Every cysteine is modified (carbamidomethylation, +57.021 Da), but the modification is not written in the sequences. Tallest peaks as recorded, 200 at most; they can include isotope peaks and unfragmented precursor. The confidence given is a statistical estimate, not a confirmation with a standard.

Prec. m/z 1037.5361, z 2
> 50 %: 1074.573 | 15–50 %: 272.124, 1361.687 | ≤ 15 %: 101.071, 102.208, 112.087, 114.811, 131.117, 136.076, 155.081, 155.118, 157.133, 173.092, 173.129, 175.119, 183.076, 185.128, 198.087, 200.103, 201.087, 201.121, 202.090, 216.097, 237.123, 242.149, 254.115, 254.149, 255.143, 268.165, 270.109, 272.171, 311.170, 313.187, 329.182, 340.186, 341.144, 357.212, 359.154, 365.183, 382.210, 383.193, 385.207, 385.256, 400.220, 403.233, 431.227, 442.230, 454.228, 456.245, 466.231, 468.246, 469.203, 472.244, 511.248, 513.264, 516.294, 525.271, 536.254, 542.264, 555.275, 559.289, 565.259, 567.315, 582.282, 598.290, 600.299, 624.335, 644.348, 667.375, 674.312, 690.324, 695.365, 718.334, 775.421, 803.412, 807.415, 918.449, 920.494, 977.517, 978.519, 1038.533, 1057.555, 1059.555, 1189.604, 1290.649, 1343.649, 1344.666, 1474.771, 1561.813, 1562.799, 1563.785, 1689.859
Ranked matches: {"AEALQSIATDPGLYQMLPR": 0.99}
Theoretical neutral mass: 2073.0565 Da
Precursor mass error: +0.6 ppm
Share of listed intensity explained: 87%
Backbone bonds with an ion: 17 of 18
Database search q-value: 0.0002
Neutral mass: 2073.058 Da
Matched peaks:
| m/z | ion |
|---|---|
| 101.07 | Q immonium |
| 112.09 | R-NH3 immonium |
| 136.08 | Y immonium |
| 155.08 | int PG |
| 157.13 | int AL-CO |
| 173.09 | a2+ |
| 173.13 | int SI-CO |
| 175.12 | y1+ |
| 183.08 | b2-H2O+ |
| 185.13 | int AL |
| 198.09 | int QS-H2O |
| 201.09 | b2+ |
| 201.12 | int SI |
| 202.09 | b2+ isotope |
| 216.10 | int QS |
| 242.15 | int LQ |
| 254.12 | b3-H2O+ |
| 255.14 | y2-NH3+ |
| 268.17 | int PGL |
| 270.11 | int DPG |
| 272.12 | b3+ |
| 272.17 | y2+ |
| 311.17 | int LQS-H2O |
| 313.19 | int ALQ |
| 329.18 | int LQS |
| 357.21 | a4+ |
| 383.19 | int DPGL |
| 385.21 | b4+ |
| 385.26 | y3+ |
| 400.22 | int ALQS |
| 431.23 | int PGLY |
| 442.23 | int EALQ |
| 513.26 | b5+ |
| 516.29 | y4+ |
| 536.25 | int LYQM |
| 559.29 | int PGLYQ |
| 582.28 | b6-H2O+ |
| 600.30 | b6+ |
| 644.35 | y5+ |
| 690.32 | int PGLYQM |
| 695.37 | b7-H2O+ |
| 807.42 | y6+ |
| 920.49 | y7+ |
| 977.52 | y8+ |
| 978.52 | y8+ isotope |
| 1057.56 | y9-NH3+ |
| 1074.57 | y9+ |
| 1189.60 | y10+ |
| 1290.65 | y11+ |
| 1344.67 | y12-NH3+ |
| 1361.69 | y12+ |
| 1474.77 | y13+ |
| 1561.81 | y14+ |
| 1689.86 | y15+ |

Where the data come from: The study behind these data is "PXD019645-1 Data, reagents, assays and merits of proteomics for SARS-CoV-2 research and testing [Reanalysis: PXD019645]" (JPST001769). The digestion used trypsin. Spectra were acquired on Orbitrap Fusion Lumos.